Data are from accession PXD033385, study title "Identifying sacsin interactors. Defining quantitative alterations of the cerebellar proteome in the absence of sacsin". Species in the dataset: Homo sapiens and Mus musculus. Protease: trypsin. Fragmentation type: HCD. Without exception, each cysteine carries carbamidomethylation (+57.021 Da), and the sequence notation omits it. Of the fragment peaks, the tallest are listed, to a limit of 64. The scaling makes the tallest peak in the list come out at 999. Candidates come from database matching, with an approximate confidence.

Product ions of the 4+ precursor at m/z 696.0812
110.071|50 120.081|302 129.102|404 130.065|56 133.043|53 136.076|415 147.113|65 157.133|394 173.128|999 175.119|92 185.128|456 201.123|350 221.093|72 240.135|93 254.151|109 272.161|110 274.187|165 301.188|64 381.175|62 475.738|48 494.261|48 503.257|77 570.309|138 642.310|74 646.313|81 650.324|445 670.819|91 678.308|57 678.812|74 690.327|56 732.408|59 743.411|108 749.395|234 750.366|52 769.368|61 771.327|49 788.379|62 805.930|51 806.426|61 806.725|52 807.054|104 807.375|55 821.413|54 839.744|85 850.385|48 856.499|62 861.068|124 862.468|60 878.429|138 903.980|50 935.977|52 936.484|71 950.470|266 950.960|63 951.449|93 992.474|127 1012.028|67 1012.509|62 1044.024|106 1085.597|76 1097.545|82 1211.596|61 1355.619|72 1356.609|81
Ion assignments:
110.071 imm H
129.102 y1-18
133.043 imm C(cam)
136.076 imm Y
147.113 y1
173.128 a2
201.123 b2
254.151 internal AVT-18
272.161 internal AVT
301.188 y3
670.819 y25^4
732.408 y14^2
743.411 y7
805.930 y15^2
806.426 y15^2 iso1
806.725 y23^3
807.054 y23^3 iso1
856.499 y8
861.068 y24^3
862.468 y16^2
903.980 y17-64^2
935.977 y17^2
936.484 y17^2 iso1
1012.028 y19-64^2
1044.024 y19^2
1085.597 y10
Best match: TVYGGGCSEM[Oxidation]LM[Oxidation]AHAVTQLANRTPGK - 0.90
PTMs: oxidation on M10 and oxidation on M12
Calculated mass: 2780.3044 Da
Precursor mass error: -3.1 ppm
Precursor neutral mass: 2780.296 Da
Order taken from the database: G4-C7, S8-E9, A13-V16, T17-Q18, A20-T23, P24-G25